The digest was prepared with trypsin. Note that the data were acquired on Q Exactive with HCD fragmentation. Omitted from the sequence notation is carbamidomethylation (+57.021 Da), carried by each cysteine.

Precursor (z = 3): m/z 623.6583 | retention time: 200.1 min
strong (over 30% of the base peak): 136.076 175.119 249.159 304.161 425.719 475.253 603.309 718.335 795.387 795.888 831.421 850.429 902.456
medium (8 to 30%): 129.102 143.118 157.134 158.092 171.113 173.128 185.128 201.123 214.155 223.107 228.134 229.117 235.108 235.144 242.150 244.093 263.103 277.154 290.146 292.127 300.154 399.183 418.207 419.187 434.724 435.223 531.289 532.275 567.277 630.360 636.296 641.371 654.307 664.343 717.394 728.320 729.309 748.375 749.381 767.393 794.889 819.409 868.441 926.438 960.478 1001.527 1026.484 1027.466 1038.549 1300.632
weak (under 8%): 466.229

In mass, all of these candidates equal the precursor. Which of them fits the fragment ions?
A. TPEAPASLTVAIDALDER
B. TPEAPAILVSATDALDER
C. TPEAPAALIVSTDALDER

The answer is TPEAPASLTVAIDALDER, option A. How many b and y ions match? 15 for A, 8 for B and 8 for C.

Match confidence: 0.99
Ions assigned: 157.134 is internal AI-CO | 158.092 is y1-NH3 | 171.113 is a2 | 173.128 is internal SL-CO | 175.119 is y1 | 185.128 is internal AI | 201.123 is internal SL | 229.117 is internal ID | 300.154 is a3 | 304.161 is y2 | 399.183 is b4 | 419.187 is y3 | 466.229 is internal PEAPA | 532.275 is y4 | 567.277 is b6 | 603.309 is y5 | 636.296 is b7-H2O | 654.307 is b7 | 718.335 is y6 | 749.381 is b8-H2O | 767.393 is b8 | 831.421 is y7 | 850.429 is b9-H2O | 868.441 is b9 | 902.456 is y8 | 1001.527 is y9 | 1038.549 is b11